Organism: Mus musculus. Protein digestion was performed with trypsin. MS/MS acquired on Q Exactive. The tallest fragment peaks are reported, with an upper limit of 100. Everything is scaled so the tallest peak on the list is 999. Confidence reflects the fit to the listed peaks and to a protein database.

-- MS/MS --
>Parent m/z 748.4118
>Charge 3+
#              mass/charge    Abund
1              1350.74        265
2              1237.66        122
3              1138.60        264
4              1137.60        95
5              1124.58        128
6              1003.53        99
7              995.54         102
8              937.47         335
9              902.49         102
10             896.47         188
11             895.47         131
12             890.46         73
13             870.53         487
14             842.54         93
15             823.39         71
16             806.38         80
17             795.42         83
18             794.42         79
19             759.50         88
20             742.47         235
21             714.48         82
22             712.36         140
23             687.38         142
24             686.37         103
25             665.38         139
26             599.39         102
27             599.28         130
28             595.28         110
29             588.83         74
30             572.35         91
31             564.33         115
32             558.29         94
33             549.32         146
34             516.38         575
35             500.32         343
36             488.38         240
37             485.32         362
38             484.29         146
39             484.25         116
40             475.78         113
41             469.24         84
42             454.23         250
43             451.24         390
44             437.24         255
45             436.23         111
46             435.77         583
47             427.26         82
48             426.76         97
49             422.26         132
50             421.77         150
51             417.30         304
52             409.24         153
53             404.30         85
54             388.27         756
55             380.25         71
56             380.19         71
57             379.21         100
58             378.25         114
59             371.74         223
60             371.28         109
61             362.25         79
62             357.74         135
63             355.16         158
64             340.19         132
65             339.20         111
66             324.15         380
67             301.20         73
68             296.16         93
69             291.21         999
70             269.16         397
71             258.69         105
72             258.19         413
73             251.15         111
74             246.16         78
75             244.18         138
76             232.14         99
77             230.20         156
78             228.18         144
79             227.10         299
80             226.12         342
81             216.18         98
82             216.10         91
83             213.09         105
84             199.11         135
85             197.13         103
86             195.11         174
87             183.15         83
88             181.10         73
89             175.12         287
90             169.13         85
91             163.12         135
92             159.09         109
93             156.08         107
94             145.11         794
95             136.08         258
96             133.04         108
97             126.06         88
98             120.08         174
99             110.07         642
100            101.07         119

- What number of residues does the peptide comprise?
  Peptide length = 17 residues.

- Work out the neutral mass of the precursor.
  2242.214 Da. Working: subtract the proton mass 1.00728 from the m/z, then multiply by 3.

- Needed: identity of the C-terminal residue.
  Residue: leucine or isoleucine (L/I).

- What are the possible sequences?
  [iTRAQ4plex]-K[iTRAQ4plex]VPEQPPELPQLDSQHL
Certainty: confident, 99%
Competing matches: none close

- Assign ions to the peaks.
    101.07 imm(Q)
  110.07 imm(H)
  145.11 tag ion
  251.15 y2-H2O
  258.69 b2 2+
  269.16 y2
  324.15 int(PPE)
  339.20 int(LPQ)
  340.19 int(PEL)
  355.16 int(PEQ)
  371.74 b4 2+
  379.21 y3-H2O
  380.19 y3-NH3
  417.30 b1
  426.76 b5-H2O 2+
  427.26 b5-NH3 2+
  435.77 b5 2+
  437.24 int(PPEL)
  454.23 int(VPEQ)
  469.24 y8 2+
  475.78 b6-NH3 2+
  484.25 y4
  484.29 b6 2+
  488.38 a2
  516.38 b2
  588.83 b8-NH3 2+
  599.28 y5
  712.36 y6
  714.48 a4
  742.47 b4
  823.39 y7-NH3
  870.53 b5
  937.47 y8

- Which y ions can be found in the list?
  y2, y4, y5, y6 and y8.